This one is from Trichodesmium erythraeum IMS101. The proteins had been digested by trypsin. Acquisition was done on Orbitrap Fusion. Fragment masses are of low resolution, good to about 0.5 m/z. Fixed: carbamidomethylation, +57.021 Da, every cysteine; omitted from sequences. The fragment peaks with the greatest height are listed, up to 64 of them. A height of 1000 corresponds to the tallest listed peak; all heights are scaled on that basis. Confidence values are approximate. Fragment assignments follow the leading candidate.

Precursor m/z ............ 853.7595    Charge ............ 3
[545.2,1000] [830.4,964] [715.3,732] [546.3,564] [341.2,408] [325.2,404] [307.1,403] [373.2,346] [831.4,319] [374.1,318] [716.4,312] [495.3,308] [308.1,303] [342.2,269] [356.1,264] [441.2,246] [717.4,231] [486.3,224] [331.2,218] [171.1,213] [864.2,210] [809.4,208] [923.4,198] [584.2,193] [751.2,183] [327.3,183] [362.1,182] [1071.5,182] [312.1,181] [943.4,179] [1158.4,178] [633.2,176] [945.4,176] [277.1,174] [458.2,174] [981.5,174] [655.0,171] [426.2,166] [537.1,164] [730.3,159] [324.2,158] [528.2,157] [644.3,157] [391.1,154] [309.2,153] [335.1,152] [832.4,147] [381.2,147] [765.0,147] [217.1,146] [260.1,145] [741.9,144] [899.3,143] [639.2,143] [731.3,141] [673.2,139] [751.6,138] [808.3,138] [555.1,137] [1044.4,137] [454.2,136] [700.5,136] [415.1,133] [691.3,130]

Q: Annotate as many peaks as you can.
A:
335.1	y2
545.2	y4
715.3	y6
830.4	y7
943.4	y8
1044.4	y9
644.3	y11²⁺
373.2	b3
486.3	b4
633.2	b5
809.4	b13²⁺
923.4	b15²⁺
528.2	y4-NH3
356.1	b3-NH3
217.1	a2
458.2	a4
1158.4	y10 or y19²⁺
716.4	y6 M+1
831.4	y7 M+1

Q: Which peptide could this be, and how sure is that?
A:
#1 LMQLFYDTLFENTLDGLPICR	very high

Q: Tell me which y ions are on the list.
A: y2, y4, y6, y7, y8, y9 and y11.

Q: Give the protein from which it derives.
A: Alpha-glucosidase (Tery_4624, Q10VX8), residues 731 to 751.